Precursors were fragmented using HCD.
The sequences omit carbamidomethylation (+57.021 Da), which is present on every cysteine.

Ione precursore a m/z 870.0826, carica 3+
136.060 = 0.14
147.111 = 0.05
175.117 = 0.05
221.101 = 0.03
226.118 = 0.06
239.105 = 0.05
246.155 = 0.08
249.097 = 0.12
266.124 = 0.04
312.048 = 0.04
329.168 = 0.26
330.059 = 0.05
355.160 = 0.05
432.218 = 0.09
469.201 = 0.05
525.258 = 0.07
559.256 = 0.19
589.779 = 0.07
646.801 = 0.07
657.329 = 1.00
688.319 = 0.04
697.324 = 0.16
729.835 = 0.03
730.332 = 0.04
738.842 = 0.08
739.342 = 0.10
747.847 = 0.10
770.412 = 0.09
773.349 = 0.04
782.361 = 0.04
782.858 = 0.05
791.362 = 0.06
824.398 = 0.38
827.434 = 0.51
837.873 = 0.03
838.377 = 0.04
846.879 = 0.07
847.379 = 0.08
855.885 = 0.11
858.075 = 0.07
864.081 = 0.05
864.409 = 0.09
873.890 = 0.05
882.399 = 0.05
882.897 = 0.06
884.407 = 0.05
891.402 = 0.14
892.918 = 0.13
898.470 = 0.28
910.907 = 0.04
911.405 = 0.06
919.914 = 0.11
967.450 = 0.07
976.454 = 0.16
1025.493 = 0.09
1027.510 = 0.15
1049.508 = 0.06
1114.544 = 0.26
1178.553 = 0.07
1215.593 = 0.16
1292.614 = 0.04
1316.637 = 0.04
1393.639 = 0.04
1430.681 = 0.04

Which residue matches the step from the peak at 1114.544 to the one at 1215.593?
A difference of 101.049 is observed; it matches threonine (T), residue mass 101.048.

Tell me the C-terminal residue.
It is arginine (R).

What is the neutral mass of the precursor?
2607.226 Da, where the mass equals 3 times (m/z − 1.00728).

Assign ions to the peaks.
y1 = 175.12; PQ internal = 226.12; y2 = 246.16; y6 2+ = 329.17; PQE internal = 355.16; y4 = 432.22; PQEN internal = 469.20; b12 2+ = 525.26; b7 = 559.26; b13 2+ = 589.78; b14 2+ = 646.80; y6 = 657.33; b15-H2O 2+ = 688.32; b15 2+ = 697.32; b16-H2O 2+ = 738.84; b16-H2O 2+ isotope = 739.34; b16 2+ = 747.85; y7 = 770.41; b17-H2O 2+ = 782.36; b17-H2O 2+ isotope = 782.86; b17 2+ = 791.36; b10 = 824.40; y8 = 827.43; b18-H2O 2+ = 846.88; b18-H2O 2+ isotope = 847.38; b18 2+ = 855.89; precursor-H2O 3+ = 864.08; precursor-NH3 3+ = 864.41; b19-H2O 2+ = 882.40; b19-NH3 2+ = 882.90; y17-NH3 2+ = 884.41; b19 2+ = 891.40; y17 2+ = 892.92; y9 = 898.47; b20-H2O 2+ = 910.91; b20-NH3 2+ = 911.41; b20 2+ = 919.91; b21-H2O 2+ = 967.45; b21 2+ = 976.45; y20 2+ = 1025.49; y10 = 1027.51; b12 = 1049.51; y11 = 1114.54; b13 = 1178.55; y12 = 1215.59; y13 = 1316.64; b15 = 1393.64; y14 = 1430.68

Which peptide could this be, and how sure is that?
GGGGSSRPPAPQENTTSEAGLPQGEAR - 99%

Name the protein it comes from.
RNA-binding protein Raly (RALY, Q9UKM9), residues 248 to 274.